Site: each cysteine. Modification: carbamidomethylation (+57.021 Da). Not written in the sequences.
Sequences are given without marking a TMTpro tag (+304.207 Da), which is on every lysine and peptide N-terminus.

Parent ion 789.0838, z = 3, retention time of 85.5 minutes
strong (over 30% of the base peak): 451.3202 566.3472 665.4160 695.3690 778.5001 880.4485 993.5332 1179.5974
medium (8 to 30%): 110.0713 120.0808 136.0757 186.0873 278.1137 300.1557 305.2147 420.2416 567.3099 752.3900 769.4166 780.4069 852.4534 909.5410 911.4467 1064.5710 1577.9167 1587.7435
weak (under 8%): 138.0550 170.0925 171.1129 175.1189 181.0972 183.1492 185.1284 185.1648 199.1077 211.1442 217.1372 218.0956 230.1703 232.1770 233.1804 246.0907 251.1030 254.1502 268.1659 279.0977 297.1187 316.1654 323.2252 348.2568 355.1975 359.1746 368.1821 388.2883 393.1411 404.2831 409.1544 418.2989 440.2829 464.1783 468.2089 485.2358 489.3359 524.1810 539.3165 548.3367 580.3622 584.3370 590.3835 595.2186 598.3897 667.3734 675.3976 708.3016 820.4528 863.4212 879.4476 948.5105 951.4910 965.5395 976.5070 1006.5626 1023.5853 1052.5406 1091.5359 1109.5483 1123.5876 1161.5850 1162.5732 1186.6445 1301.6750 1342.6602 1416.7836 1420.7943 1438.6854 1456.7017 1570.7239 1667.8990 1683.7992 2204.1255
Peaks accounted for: 451.3202 = y1 | 566.3472 = y2 | 665.4160 = y3 | 778.5001 = y4 | 909.5410 = y5 | 1023.5853 = y6 | 1186.6445 = y7 | 1301.6750 = y8 | 420.2416 = b1 | 567.3099 = b2 | 695.3690 = b3 | 752.3900 = b4 | 880.4485 = b5 | 993.5332 = b6 | 1064.5710 = b7 | 1179.5974 = b8 | 1342.6602 = b9 | 1456.7017 = b10 | 1587.7435 = b11 | 548.3367 = y2-H2O | 1006.5626 = y6-NH3 | 863.4212 = b5-NH3 | 976.5070 = b6-NH3 | 1161.5850 = b8-H2O | 1162.5732 = b8-NH3 | 1438.6854 = b10-H2O | 1570.7239 = b11-NH3 | 1683.7992 = b12-NH3 | 539.3165 = a2 | 667.3734 = a3 | 852.4534 = a5 | 965.5395 = a6 | 185.1284 = LA internal | 186.0873 = QG internal | 218.0956 = NM-CO internal | 246.0907 = NM internal | 251.1030 = DY-CO internal | 278.1137 = YN internal | 279.0977 = DY internal | 300.1557 = LAD internal | 359.1746 = NML internal | 393.1411 = DYN internal | 409.1544 = YNM internal | 464.1783 = ADYN internal | 524.1810 = DYNM internal | 120.0808 = imm(F) | 136.0757 = imm(Y) | 305.2147 = whole tag
Top candidate: DFQGQLADYNMLVDK
Match confidence: 0.99
Also possible: none
Mods: only the fixed ones
Formula: C93[13C]14H167N21[15N]4O32S
Precursor error: +0.6 ppm
Protein match: Intraflagellar transport 74 homolog (Chlamydomonas) (Ift74, F7FIM8)
Residues: 145-159
Neutral mass: 2364.230 Da
Stretches of unproven order: none

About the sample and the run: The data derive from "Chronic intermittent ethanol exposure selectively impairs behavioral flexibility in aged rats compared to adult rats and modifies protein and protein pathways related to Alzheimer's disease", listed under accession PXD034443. Sampled organism(s): Rattus norvegicus. The sample: material: hippocampus; time: aged (70 weeks old at start); tmt mix: ethanol gavage and water gavage rats; fraction: 1. Proteins were subjected to digestion with trypsin. Instrument | Q Exactive HF.